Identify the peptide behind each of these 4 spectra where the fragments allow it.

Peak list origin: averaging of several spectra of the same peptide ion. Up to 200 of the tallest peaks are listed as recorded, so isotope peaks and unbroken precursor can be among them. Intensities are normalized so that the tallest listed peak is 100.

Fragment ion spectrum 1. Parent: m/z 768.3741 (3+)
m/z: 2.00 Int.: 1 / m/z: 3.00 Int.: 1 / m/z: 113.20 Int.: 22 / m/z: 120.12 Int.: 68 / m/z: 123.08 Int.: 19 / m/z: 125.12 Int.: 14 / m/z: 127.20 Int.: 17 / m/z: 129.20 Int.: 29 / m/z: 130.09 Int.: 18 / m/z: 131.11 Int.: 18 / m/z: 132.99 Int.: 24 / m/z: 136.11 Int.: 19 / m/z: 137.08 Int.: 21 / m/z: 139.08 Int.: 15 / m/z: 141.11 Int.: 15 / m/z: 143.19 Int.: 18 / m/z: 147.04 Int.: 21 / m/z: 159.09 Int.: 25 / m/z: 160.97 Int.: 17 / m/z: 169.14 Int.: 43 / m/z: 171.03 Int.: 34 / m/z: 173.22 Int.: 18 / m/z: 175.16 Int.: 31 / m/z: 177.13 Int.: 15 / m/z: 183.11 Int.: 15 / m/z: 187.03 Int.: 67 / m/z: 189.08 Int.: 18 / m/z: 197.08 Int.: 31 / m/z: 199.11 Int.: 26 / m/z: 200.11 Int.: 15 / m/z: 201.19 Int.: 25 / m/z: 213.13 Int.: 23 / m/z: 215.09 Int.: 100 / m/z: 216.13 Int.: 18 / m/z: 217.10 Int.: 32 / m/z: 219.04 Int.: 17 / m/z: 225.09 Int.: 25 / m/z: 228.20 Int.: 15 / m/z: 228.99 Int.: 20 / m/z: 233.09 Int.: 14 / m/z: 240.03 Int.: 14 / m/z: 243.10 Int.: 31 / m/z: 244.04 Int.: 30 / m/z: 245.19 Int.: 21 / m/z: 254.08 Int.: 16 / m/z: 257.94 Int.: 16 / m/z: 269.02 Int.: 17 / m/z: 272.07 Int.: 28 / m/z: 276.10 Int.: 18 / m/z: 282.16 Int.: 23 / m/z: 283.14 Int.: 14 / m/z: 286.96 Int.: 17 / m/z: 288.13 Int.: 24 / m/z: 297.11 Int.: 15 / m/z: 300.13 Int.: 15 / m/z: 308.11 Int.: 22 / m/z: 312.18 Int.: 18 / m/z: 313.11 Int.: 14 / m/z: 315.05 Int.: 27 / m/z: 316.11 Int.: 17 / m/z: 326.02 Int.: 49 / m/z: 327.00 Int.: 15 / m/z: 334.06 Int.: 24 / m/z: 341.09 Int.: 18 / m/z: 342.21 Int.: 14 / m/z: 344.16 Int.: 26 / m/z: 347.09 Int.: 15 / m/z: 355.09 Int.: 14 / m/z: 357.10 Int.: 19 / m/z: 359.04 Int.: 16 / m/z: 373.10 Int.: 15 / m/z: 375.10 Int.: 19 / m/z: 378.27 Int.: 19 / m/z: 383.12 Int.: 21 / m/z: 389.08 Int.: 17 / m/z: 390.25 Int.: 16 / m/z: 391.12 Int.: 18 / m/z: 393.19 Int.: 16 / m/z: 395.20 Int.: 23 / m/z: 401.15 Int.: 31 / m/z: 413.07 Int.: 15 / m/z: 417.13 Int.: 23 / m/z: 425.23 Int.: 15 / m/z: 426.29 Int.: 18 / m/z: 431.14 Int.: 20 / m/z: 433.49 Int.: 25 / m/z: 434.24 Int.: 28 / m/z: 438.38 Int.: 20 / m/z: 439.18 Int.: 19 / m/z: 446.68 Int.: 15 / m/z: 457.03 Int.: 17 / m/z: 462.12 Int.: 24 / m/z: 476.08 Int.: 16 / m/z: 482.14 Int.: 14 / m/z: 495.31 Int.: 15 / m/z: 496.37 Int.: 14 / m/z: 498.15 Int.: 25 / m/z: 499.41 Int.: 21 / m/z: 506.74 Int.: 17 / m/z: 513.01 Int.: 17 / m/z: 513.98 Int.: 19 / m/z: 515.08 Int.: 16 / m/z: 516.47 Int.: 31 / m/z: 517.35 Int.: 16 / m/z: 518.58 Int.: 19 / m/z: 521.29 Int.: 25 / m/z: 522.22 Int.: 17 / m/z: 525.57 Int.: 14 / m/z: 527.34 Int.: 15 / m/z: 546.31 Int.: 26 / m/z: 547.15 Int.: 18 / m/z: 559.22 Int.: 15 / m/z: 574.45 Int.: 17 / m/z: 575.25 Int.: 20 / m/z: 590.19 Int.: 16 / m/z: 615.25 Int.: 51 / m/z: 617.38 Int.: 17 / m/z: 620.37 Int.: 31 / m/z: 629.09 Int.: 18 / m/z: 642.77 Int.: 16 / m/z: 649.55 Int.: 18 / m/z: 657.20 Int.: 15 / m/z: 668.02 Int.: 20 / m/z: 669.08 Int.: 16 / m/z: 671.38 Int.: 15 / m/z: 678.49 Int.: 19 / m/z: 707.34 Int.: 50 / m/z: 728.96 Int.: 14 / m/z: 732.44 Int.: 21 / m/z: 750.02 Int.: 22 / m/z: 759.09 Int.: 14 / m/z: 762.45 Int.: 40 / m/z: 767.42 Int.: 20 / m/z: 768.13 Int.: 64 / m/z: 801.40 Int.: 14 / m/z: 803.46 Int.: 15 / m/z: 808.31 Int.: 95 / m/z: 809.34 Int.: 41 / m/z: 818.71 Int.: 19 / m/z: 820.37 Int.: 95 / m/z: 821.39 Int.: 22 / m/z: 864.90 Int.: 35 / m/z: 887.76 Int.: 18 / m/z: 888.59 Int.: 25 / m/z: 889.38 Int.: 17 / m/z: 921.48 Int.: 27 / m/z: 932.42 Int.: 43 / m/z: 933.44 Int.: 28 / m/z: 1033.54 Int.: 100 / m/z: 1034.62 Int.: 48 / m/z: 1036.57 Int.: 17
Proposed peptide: ADGAFIPFADDFDITSVSTSVK
Certainty: 0.99
Share of listed intensity explained: 18%
Interpreted peaks: 120.12 = imm F | 147.04 = y1 | 187.03 = b2 | 297.11 = b4-H2O | 315.05 = b4 | 434.24 = y4 | 462.12 = b5 | 521.29 = y5 | 575.25 = b6 | 620.37 = y6 | 707.34 = y7 | 762.45 = p-H2O^3 | 808.31 = y8 | 809.34 = y8 isotope | 864.90 = y16^2 | 921.48 = y9 | 1036.57 = y10

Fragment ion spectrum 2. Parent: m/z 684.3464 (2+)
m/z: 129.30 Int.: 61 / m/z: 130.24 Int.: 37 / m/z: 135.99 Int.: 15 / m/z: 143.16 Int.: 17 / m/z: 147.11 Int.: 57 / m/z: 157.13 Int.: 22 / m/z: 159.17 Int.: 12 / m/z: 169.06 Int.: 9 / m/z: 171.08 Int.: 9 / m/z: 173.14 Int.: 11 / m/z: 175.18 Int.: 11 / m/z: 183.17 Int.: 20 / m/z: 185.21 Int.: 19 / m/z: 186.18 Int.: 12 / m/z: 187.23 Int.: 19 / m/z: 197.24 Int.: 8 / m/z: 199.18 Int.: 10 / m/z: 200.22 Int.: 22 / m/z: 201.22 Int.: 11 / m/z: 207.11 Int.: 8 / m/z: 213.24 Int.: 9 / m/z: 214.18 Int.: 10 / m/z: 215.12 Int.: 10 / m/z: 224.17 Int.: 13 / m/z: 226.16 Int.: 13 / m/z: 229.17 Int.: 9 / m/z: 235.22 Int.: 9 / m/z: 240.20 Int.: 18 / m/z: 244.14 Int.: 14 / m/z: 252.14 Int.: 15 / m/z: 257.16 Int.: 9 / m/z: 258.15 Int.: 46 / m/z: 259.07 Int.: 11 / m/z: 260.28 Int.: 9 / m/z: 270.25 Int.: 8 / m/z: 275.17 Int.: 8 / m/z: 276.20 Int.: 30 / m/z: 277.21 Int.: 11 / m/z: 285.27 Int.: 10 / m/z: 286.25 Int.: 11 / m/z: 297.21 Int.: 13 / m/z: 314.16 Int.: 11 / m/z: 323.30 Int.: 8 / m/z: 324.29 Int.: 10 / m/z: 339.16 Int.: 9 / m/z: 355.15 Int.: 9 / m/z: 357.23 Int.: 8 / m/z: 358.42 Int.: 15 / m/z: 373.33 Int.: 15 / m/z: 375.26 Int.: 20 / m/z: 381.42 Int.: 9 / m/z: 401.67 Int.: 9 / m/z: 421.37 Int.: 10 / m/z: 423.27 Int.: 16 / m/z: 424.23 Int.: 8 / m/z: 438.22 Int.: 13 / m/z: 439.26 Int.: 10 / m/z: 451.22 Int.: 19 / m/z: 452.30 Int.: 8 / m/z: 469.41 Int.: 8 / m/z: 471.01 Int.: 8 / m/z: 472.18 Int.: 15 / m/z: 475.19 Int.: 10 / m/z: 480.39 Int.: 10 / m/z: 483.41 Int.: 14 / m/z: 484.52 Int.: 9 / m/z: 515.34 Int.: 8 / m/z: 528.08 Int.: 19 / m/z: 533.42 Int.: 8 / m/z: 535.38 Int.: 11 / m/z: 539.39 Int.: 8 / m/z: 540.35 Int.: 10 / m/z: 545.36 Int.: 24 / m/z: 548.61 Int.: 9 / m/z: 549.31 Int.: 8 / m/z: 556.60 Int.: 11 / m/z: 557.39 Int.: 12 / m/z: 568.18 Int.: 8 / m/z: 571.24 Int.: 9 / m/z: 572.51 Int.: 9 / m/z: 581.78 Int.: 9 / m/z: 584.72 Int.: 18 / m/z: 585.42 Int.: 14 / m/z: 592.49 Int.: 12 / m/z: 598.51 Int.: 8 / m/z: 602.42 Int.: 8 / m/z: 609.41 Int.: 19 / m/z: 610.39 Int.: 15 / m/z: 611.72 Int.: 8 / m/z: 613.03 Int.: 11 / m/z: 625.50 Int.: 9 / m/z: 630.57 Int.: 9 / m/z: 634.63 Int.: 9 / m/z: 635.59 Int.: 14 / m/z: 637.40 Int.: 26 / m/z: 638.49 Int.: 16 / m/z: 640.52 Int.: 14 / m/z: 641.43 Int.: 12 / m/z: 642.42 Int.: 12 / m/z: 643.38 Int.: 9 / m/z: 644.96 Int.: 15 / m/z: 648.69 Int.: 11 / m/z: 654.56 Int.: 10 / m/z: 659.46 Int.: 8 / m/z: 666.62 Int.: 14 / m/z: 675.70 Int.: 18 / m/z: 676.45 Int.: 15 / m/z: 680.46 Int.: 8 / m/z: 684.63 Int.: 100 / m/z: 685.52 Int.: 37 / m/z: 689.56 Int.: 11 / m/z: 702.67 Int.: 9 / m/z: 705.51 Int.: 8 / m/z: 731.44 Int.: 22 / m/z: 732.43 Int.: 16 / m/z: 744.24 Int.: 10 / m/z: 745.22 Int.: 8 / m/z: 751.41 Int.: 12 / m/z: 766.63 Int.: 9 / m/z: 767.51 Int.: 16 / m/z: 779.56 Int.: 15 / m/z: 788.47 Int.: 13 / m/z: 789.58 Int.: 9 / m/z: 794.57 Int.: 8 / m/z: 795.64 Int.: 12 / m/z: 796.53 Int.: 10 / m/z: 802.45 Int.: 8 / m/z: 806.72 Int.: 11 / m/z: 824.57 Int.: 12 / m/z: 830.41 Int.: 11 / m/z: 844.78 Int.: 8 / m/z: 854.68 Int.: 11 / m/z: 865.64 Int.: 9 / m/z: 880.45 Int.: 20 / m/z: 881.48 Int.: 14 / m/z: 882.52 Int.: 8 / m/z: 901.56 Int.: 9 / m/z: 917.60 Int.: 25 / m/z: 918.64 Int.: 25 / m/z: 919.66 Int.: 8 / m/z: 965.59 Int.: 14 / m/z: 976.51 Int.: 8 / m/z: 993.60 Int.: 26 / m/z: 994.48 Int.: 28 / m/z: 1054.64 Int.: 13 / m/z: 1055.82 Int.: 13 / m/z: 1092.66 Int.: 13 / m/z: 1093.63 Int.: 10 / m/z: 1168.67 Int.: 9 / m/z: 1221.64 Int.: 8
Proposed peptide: AQNHWWGLVEK
Certainty: 0.99
Share of listed intensity explained: 22%
Interpreted peaks: 147.11 = y1 | 159.17 = imm W | 183.17 = b2-NH3 | 200.22 = b2 | 276.20 = y2 | 286.25 = a3 | 297.21 = b3-NH3 | 314.16 = b3 | 375.26 = y3 | 423.27 = a4 | 451.22 = b4 | 528.08 = y8^2 | 545.36 = y5 | 637.40 = b5 | 731.44 = y6 | 880.45 = b7 | 881.48 = b7 isotope | 917.60 = y7 | 976.51 = b8-NH3 | 993.60 = b8 | 1054.64 = y8 | 1092.66 = b9 | 1093.63 = b9 isotope | 1168.67 = y9 | 1221.64 = b10

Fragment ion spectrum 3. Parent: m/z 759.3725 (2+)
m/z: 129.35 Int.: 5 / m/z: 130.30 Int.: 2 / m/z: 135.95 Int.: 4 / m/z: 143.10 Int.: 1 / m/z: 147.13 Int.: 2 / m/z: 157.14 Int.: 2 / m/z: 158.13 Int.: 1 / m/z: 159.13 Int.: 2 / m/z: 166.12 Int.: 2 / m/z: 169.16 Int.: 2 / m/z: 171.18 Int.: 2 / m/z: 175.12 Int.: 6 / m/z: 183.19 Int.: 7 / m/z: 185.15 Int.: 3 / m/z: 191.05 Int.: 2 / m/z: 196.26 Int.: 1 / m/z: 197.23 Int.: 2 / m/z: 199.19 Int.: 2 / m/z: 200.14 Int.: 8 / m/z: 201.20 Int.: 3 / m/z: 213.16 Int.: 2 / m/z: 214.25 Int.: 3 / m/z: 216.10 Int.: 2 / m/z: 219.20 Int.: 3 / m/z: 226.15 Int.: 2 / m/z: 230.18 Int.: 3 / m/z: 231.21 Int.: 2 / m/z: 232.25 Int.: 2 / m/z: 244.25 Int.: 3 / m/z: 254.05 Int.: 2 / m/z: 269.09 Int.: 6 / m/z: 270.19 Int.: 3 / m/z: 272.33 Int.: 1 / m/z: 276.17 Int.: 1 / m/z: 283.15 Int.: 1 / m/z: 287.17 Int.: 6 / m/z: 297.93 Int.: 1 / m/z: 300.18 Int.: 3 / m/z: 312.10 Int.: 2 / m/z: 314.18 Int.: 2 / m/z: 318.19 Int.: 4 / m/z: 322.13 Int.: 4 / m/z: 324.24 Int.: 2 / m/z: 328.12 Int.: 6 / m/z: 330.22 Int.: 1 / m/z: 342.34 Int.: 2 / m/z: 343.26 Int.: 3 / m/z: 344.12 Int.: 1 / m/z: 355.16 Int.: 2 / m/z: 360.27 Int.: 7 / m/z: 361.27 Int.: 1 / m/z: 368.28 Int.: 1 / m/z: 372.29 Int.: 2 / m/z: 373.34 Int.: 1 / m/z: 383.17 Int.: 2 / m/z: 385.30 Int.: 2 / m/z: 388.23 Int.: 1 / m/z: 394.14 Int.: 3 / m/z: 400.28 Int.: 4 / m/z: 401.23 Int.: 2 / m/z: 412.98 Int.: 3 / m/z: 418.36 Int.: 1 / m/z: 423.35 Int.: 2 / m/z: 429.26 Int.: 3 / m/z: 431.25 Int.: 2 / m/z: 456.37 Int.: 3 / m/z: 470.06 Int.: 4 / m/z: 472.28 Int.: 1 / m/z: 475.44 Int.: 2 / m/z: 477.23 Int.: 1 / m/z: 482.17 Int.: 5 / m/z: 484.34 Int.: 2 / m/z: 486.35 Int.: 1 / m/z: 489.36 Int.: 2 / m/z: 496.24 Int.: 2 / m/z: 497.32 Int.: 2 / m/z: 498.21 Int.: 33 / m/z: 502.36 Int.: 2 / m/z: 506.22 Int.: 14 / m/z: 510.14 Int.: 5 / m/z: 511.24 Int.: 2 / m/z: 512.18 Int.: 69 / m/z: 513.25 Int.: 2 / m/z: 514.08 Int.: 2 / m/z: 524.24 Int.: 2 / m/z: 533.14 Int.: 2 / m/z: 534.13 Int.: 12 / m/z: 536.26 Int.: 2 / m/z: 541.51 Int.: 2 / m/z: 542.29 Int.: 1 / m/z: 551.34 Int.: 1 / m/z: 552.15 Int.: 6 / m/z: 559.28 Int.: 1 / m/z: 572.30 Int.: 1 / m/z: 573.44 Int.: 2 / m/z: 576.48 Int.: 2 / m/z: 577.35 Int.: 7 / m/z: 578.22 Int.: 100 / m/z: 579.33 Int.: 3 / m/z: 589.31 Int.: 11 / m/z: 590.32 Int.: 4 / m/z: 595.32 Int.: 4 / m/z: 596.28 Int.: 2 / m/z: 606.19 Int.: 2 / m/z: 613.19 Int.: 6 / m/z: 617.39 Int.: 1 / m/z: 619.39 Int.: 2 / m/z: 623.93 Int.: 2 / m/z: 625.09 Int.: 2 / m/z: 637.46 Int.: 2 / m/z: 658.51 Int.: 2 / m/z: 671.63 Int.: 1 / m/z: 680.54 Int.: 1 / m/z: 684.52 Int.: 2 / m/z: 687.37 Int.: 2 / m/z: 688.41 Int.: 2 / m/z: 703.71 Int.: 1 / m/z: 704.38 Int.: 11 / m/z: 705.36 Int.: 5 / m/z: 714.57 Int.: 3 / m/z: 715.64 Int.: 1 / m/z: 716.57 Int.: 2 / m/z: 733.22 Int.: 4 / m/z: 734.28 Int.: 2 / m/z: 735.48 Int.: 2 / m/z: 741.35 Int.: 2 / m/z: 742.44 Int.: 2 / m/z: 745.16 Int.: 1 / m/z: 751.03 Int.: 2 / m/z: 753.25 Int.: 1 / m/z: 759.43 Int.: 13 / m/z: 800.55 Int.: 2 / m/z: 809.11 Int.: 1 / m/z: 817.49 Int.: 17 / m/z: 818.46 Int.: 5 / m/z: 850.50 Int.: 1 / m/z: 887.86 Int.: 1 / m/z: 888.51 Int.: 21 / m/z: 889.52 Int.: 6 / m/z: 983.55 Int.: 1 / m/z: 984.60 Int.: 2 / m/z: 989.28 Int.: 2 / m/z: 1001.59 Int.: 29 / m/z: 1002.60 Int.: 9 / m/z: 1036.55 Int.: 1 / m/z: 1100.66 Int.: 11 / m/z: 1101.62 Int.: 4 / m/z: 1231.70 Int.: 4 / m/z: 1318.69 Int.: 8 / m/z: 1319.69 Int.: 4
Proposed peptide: AQSMVLALDNDNAR
Certainty: 0.99
Share of listed intensity explained: 29%
Interpreted peaks: 175.12 = y1 | 183.19 = b2-NH3 | 200.14 = b2 | 269.09 = b3-H2O | 287.17 = b3 | 343.26 = y3-NH3 | 360.27 = y3 | 361.27 = y3 isotope | 400.28 = b4-H2O | 589.31 = y5 | 590.32 = y5 isotope | 687.37 = y6-NH3 | 704.38 = y6 | 705.36 = y6 isotope | 817.49 = y7 | 818.46 = y7 isotope | 888.51 = y8 | 889.52 = y8 isotope | 984.60 = y9-NH3 | 1001.59 = y9 | 1002.60 = y9 isotope | 1100.66 = y10 | 1101.62 = y10 isotope | 1231.70 = y11 | 1318.69 = y12 | 1319.69 = y12 isotope

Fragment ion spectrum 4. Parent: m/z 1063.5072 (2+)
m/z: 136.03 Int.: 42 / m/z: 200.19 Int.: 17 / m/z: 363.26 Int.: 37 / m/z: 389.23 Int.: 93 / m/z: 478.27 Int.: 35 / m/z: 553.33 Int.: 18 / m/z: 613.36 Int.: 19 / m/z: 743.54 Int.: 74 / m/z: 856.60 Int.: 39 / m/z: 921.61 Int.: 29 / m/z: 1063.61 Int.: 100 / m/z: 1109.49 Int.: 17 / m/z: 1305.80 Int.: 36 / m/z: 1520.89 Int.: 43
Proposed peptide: EYNAQNTDGNVIAIM(ox)LDTK
Certainty: 0.60
Alternatives: something else (0.40)
Interpreted peaks: 136.03 = imm Y | 363.26 = y3 | 389.23 = b3-H2O | 478.27 = b4 | 1305.80 = y12 | 1520.89 = y14

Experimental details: Derived from Zea mays. These are HCD spectra. Fragment masses are of low resolution, good to about 0.5 m/z.